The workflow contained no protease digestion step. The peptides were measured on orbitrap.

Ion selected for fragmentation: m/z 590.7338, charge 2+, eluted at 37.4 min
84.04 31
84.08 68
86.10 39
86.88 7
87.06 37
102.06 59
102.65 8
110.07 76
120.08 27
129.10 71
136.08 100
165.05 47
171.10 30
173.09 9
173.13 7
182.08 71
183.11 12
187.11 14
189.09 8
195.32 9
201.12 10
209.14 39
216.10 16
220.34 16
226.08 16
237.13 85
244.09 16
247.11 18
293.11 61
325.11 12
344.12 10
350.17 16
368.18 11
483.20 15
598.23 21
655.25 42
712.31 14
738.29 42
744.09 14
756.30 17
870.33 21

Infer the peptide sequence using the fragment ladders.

Converting the precursor at m/z 590.7338 (2+) to neutral mass gives 1179.453 Da.

b series, N-terminal end first, starting from the mass of a proton (1.007):
b2 237.13: +236.12 = a mass that would fit H + V
b3 368.18: +131.05 = M
b4 483.20: +115.02 = D
b5 598.23: +115.03 = D
b6 655.25: +57.02 = G
b7 756.30: +101.05 = T
b8 870.33: +114.03 = N
Last b ion to whole peptide (MH+, less water): 292.12 = a mass that would fit E + Y

Putting the steps together: [gap 236.12]MDDGTN[gap 292.12]. This is not a full sequence.

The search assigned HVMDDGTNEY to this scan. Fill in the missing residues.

236.12 = HV (calculated 236.127)
292.12 = EY (calculated 292.106)
Its calculated mass is 1179.450 Da, and the precursor gives 1179.453.

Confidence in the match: firm, 99%
Annotation: 182.08 [y1+] | 237.13 [b2+] | 368.18 [b3+] | 483.20 [b4+] | 598.23 [b5+] | 655.25 [b6+] | 756.30 [b7+] | 870.33 [b8+] | 293.11 [y2-H2O+] | 350.17 [b3-H2O+] | 738.29 [b7-H2O+] | 209.14 [a2+] | 216.10 [internal TN] | 226.08 [internal NE-H2O] | 244.09 [internal NE] | 84.04 [imm(E-H2O)] | 87.06 [imm(N)] | 102.06 [imm(E)] | 110.07 [imm(H)] | 136.08 [imm(Y)]